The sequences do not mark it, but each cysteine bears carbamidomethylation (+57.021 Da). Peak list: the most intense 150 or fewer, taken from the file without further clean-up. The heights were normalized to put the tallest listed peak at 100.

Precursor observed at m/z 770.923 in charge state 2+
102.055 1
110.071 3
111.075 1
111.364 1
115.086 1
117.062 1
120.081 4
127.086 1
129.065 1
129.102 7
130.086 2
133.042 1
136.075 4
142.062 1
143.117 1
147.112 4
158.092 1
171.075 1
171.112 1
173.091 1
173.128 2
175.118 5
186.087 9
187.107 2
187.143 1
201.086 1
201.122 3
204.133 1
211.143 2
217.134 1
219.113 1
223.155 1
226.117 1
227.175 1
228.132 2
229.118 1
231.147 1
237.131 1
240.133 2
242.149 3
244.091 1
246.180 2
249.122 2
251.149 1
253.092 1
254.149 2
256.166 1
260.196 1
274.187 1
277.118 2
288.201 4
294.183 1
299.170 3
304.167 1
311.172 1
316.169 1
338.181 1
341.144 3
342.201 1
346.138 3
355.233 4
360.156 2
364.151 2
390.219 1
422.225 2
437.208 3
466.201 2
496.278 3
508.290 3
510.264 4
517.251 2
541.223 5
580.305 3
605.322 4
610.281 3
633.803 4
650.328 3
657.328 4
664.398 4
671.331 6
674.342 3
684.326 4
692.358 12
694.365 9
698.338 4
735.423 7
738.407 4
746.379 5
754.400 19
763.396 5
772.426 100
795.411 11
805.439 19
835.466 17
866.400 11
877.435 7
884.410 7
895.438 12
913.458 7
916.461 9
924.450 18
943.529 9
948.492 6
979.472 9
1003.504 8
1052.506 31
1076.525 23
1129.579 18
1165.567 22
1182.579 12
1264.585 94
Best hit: GQILDAHAAAFSLVK
Confidence: very strong
Modified residues: none; Monoisotopic mass: 1539.8409 Da; Bond coverage: 10 of 14; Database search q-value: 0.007; Protein match: Clathrin heavy chain (PPAR00522_LOCUS12783, A0A7S0V4E8); Residues: 199-213; Precursor neutral mass: 1539.831 Da; Residues whose order the peaks leave open: G1-Q2, D5-A6, H7-A8, F11-S12
Ion assignments: y1 = 147.11, y2 = 246.18, y6 = 664.40, y7 = 735.42, y9 = 943.53, y11 = 1129.58, b2 = 186.09, b3 = 299.17, b9 = 877.44, b10 = 948.49, b12 = 1182.58, y1-H2O = 129.10, y1-NH3 = 130.09, b5-NH3 = 510.26, b6-H2O = 580.31, b12-NH3 = 1165.57, a2 = 158.09, Imm-H = 110.07, Imm-F = 120.08, Imm-H M+1 = 111.08

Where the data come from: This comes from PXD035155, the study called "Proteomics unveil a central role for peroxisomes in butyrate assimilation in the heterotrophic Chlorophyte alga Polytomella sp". The analysed material came from Polytomella sp. SAG 198.80. Sample conditions: strain: SAG 198.80; material: cells; medium: HBP medium with butyrate (1 gC/L); time: exponential growth phase. Protease used: trypsin. Measured on Q Exactive HF.